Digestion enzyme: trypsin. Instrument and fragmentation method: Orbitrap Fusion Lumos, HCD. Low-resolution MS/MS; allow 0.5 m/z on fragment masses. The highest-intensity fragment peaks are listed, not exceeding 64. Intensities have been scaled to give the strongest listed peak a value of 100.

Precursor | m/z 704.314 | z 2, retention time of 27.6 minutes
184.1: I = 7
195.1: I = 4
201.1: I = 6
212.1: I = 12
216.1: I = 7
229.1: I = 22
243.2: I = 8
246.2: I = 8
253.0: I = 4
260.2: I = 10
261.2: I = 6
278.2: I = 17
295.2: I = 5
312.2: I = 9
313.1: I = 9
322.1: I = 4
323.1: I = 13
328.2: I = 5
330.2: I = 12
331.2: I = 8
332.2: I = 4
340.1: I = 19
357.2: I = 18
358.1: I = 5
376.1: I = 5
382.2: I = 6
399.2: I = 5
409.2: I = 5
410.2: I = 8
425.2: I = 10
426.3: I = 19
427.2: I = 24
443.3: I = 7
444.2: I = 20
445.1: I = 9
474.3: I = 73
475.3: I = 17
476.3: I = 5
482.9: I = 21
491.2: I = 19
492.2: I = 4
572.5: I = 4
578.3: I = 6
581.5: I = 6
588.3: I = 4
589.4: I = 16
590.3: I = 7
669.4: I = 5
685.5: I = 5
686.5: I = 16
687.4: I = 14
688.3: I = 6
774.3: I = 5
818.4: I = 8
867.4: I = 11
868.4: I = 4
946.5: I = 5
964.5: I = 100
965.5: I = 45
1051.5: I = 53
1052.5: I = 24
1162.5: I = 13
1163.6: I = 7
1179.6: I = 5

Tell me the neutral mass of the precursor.
A neutral mass of 1406.613 Da follows from (m/z − 1.00728) × 2.

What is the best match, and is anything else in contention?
{"NNQSPYDDPVMK": 0.99}

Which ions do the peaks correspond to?
* 964.5 = y8
* 474.3 = y4
* 1051.5 = y9
* 965.5 = y8 isotope
* 427.2 = b4-17
* 1052.5 = y9 isotope
* 229.1 = b2
* 482.9 = y8^2+
* 444.2 = b4
* 426.3 = b4-18
* 340.1 = b3-17
* 357.2 = b3
* 278.2 = y2
* 475.3 = y4 isotope
* 589.4 = y5
* 1162.5 = y10-17
* 212.1 = b2-17
* 867.4 = y7
* 425.2 = y7-18^2+
* 260.2 = y2-18
* 1163.6 = y10-17 isotope
* 590.3 = y5 isotope
* 201.1 = a2
* 1179.6 = y10
* 358.1 = b3 isotope
* 946.5 = y8-18
* 868.4 = y7 isotope

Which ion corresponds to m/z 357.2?
m/z: 357.2 | Ion: b3 | Description: the first 3 residues (NNQ), charge 1+

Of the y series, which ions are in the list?
y2, y4, y5, y7, y8, y9 and y10.